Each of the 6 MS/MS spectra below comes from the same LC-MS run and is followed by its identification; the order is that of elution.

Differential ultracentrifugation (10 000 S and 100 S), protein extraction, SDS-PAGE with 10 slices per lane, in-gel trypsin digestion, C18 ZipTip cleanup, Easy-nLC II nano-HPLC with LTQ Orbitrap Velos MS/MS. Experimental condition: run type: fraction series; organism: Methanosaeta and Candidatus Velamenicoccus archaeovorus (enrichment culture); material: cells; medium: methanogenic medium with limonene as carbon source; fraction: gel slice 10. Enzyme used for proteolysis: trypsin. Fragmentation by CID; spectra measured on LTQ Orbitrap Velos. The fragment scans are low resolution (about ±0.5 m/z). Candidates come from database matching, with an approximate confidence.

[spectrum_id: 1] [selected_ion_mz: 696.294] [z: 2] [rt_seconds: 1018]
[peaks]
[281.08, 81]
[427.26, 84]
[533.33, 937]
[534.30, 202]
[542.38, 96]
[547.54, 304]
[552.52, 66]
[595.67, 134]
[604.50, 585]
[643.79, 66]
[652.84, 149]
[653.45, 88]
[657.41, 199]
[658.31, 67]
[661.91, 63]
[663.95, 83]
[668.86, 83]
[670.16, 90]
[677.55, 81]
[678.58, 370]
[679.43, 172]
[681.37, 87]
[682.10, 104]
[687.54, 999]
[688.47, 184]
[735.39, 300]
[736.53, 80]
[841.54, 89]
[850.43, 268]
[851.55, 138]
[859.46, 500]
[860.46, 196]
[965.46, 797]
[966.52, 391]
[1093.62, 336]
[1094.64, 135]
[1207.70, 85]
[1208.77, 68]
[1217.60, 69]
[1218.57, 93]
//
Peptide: SPNKDDSDWGDR
Estimated probability: 99%
Modified residues: none
Calculated mass: 1390.5749 Da
Cleavages seen: 8 of 11
Peak annotations:
precursor-H2O++: 687.54
y4+: 533.33
y8+: 965.46
y10++: 604.50
b8+: 859.46
y8+ isotope: 966.52
y9+: 1093.62
y9++: 547.54
y6+: 735.39
y7+: 850.43
y4+ isotope: 534.30
b6+: 657.41
b8+ isotope: 860.46
y11++: 652.84
y7+ isotope: 851.55
y9+ isotope: 1094.64
b5+: 542.38
y10+: 1207.70
b4+: 427.26
b3-H2O+: 281.08
y6+ isotope: 736.53
b11+: 1217.60
y10+ isotope: 1208.77
b6+ isotope: 658.31
y11-H2O++: 643.79

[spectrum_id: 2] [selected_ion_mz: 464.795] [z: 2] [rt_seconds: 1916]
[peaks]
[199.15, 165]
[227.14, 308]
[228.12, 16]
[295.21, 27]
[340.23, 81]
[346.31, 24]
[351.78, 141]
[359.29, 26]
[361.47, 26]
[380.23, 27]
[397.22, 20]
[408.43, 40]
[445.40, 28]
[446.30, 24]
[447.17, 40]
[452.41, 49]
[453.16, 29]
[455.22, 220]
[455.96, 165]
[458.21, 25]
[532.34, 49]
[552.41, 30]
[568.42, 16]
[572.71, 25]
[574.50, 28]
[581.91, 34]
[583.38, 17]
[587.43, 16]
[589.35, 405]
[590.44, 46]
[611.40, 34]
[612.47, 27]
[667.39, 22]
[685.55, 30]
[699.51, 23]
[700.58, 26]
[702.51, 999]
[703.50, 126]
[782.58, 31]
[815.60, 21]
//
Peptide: LLIGSVAQK
Estimated probability: 99%
Modified residues: none
Calculated mass: 927.5753 Da
Cleavages seen: 7 of 8
Peak annotations:
y7+: 702.51
y6+: 589.35
b2+: 227.14
precursor-H2O++: 455.96
a2+: 199.15
y7++: 351.78
y7+ isotope: 703.50
b3+: 340.23
y5+: 532.34
y6+ isotope: 590.44
y8++: 408.43
b8+: 782.58
y7-NH3+: 685.55
y4+: 445.40
y6++: 295.21
y3+: 346.31
y8+: 815.60
b4+: 397.22
b6+: 583.38

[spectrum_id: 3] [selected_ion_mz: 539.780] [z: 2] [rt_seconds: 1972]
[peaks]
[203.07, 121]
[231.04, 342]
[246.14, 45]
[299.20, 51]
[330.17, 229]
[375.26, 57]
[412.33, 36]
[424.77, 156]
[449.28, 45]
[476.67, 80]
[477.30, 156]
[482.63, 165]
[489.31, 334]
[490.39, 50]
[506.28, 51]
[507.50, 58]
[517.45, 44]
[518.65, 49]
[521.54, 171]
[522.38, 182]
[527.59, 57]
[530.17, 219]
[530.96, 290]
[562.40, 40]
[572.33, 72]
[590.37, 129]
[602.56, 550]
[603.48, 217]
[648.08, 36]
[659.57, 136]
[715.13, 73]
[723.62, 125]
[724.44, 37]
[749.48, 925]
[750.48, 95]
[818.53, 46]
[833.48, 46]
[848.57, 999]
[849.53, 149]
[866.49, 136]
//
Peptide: TEVFLNEAR
Estimated probability: 99%
Modified residues: none
Calculated mass: 1077.5455 Da
Cleavages seen: 6 of 8
Peak annotations:
y7+: 848.57
y6+: 749.48
y5+: 602.56
b2+: 231.04
y4+: 489.31
precursor-H2O++: 530.96
b3+: 330.17
y5+ isotope: 603.48
y7++: 424.77
b4+: 477.30
y7+ isotope: 849.53
b5+: 590.37
a2+: 203.07
y6+ isotope: 750.48
b5-H2O+: 572.33
y3+: 375.26
y4+ isotope: 490.39
b7+: 833.48
y2+: 246.14
a4+: 449.28
a5+: 562.40

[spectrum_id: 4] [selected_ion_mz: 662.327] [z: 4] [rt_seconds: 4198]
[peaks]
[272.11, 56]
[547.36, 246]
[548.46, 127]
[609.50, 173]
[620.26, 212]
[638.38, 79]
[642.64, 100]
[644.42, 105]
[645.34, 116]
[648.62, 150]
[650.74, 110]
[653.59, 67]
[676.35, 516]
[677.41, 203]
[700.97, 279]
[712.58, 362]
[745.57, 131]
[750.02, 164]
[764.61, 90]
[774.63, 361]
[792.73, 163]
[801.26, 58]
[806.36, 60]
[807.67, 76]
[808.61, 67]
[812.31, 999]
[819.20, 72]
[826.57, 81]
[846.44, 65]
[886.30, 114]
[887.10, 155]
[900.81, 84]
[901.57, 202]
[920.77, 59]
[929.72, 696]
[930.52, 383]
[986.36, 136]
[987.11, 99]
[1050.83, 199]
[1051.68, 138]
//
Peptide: MPPIIKDYGYYWSGEGIEFQPR
Estimated probability: 90%
Modified residues: none
Calculated mass: 2645.2624 Da
Cleavages seen: 8 of 21
Peak annotations:
b16++: 929.72
y5+: 676.35
y19+++: 774.63
y4+: 547.36
y5+ isotope: 677.41
b18++: 1050.83
b17++: 986.36
y11-H2O++: 644.42
b12++: 764.61
b15++: 900.81
y11++: 653.59
y7+: 846.44
y2+: 272.11

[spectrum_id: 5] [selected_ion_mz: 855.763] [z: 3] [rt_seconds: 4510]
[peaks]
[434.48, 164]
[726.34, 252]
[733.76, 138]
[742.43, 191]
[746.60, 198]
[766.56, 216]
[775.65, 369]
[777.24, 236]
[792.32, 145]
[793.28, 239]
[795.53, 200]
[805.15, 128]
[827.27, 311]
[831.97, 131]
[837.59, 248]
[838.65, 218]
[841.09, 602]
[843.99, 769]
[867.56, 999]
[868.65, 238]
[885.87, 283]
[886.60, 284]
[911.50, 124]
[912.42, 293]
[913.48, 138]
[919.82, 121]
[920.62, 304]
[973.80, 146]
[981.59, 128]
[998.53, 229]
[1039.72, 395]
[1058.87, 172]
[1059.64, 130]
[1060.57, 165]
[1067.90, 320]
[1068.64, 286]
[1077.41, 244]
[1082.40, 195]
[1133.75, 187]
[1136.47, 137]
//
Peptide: VTVIGPDLGETPEGTTMPFGMIFR
Estimated probability: 90%
Modified residues: none
Calculated mass: 2564.2655 Da
Cleavages seen: 7 of 23
Peak annotations:
y7+: 867.56
b17-H2O++: 841.09
y19-H2O++: 1039.72
b16-H2O++: 775.65
y16++: 885.87
y20++: 1077.41
y14++: 793.28
y7+ isotope: 868.65
y8+: 998.53
b8+: 795.53
y13++: 742.43
y21++: 1133.75
y7++: 434.48
b10+: 981.59

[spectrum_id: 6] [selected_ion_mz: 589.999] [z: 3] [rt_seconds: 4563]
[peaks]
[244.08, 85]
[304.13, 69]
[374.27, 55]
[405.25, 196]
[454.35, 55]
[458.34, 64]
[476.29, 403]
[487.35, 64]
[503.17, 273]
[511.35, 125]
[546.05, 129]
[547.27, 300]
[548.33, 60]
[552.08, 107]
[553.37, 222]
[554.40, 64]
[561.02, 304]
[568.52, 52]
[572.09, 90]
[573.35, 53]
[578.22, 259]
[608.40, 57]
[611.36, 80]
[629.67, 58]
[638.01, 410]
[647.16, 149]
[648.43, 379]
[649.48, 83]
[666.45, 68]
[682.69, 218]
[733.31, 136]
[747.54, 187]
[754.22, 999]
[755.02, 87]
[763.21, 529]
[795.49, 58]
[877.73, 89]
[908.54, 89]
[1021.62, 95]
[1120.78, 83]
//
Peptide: GGEPLVLELLVTAATER
Estimated probability: 99%
Modified residues: none
Calculated mass: 1766.9778 Da
Cleavages seen: 12 of 16
Peak annotations:
y14-H2O++: 754.22
y14++: 763.21
b13-H2O++: 638.01
y4+: 476.29
y6+: 648.43
b11++: 561.02
y5+: 547.27
b6+: 553.37
b14++: 682.69
y3+: 405.25
y7+: 747.54
b13++: 647.16
b15++: 733.31
b10++: 511.35
y10++ or b11-H2O++: 552.08
b10+: 1021.62
b9+: 908.54
b3+: 244.08
y6+ isotope: 649.48
b11+: 1120.78
b12++: 611.36
y2+: 304.13
b7+: 666.45
b6+ isotope: 554.40
y4-H2O+: 458.34
y9++: 487.35
y5+ isotope: 548.33
b8+: 795.49
y11++: 608.40
b5+: 454.35
y7++: 374.27